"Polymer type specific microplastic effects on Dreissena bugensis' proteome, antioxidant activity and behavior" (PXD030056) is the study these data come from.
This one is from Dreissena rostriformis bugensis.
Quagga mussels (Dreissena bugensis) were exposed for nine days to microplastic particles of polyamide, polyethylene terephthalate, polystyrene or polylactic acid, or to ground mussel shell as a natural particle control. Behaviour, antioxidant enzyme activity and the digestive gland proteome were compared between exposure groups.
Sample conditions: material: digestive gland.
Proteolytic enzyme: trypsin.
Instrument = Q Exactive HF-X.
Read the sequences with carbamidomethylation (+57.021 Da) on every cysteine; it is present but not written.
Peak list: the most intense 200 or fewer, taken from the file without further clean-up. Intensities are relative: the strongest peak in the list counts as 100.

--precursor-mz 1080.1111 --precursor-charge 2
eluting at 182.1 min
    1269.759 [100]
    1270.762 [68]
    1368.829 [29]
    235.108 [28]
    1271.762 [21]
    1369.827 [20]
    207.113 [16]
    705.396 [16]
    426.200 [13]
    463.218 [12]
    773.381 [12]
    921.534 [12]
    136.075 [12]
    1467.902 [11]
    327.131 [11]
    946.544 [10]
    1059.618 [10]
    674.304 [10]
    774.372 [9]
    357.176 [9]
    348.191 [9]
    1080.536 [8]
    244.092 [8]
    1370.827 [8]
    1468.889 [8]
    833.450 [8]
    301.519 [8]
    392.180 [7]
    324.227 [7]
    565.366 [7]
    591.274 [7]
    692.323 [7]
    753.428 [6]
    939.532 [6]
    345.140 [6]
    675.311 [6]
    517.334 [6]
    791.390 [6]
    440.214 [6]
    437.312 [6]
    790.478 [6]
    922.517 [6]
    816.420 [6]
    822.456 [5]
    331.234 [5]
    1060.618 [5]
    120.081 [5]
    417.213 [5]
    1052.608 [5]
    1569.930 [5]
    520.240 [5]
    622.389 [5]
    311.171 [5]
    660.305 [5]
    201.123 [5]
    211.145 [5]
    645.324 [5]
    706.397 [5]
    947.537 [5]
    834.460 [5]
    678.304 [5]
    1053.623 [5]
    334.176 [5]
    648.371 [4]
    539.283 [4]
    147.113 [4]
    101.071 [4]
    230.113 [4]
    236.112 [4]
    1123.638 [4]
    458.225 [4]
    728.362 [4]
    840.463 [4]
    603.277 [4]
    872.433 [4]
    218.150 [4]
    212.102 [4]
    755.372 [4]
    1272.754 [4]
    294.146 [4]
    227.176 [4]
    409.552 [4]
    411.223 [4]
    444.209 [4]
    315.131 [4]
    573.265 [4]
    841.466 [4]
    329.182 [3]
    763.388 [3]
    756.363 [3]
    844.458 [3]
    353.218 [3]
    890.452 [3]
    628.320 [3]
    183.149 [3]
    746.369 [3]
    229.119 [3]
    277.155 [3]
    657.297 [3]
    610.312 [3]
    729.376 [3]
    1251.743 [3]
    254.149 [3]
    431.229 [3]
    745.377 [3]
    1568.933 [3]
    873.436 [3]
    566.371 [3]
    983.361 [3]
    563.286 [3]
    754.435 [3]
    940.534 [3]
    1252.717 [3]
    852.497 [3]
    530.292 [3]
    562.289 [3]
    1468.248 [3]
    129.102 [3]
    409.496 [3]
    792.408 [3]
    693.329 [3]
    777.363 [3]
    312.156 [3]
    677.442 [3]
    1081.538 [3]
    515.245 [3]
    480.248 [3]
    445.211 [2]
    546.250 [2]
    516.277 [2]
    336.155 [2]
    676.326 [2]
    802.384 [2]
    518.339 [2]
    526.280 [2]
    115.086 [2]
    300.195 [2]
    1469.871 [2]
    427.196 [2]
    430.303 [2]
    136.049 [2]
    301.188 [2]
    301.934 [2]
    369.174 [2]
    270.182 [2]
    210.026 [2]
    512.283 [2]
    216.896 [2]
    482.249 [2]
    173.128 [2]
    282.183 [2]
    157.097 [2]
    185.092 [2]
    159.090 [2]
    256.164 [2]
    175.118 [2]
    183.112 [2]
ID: AYLDQTVVPILLQGMSVLAK
Confidence in the match: almost certain, 99%
Modified residues: none | Molecular formula: C99H167N23O28S | Intensity explained: 67%
Interpreted peaks: 1269.759: y12 | 1270.762: y12 13C | 1368.829: y13 | 235.108: b2 | 1271.762: y12 13C2 | 1369.827: y13 13C | 207.113: a2 | 705.396: y7 | 463.218: b4 | 773.381: b7-H2O | 136.075: immonium Y | 1467.902: y14 | 327.131: internal DQT-H2O | 946.544: y9 | 1059.618: y10 | 674.304: b6-H2O | 774.372: b7-NH3 | 357.176: internal LDQ | 348.191: b3 | 244.092: internal DQ | 1370.827: y13 13C2 | 833.450: y8 | 392.180: internal YLD | 324.227: internal PIL | 565.366: internal PILLQ | 591.274: b5 | 692.323: b6 | 345.140: internal DQT | 675.311: b6-H2O 13C | 517.334: y5 | 791.390: b7 | 437.312: internal PILL | 816.420: y8-NH3 | 331.234: y3 | 1060.618: y10 13C | 1569.930: y15 13C | 520.240: internal YLDQ | 622.389: internal PILLQG | 311.171: internal QTV-H2O | 201.123: y2-NH3 | 211.145: internal PI | 706.397: y7 13C | 834.460: y8 13C | 648.371: y6 | 147.113: y1 | 101.071: immonium Q | 230.113: internal QT | 236.112: b2 13C | 458.225: internal LDQT | 218.150: y2 | 212.102: internal QT-H2O | 227.176: internal IL | 444.209: internal DQTV | 573.265: b5-H2O | 329.182: internal QTV | 890.452: b8 | 183.149: internal PI-CO | 229.119: internal LD | 277.155: internal YL | 1251.743: y12-H2O | 431.229: internal MSVL | 1568.933: y15 | 566.371: internal PILLQ 13C | 563.286: a5 | 1252.717: y12-NH3 | 129.102: y1-H2O | 693.329: b6 13C | 518.339: y5 13C | 430.303: y4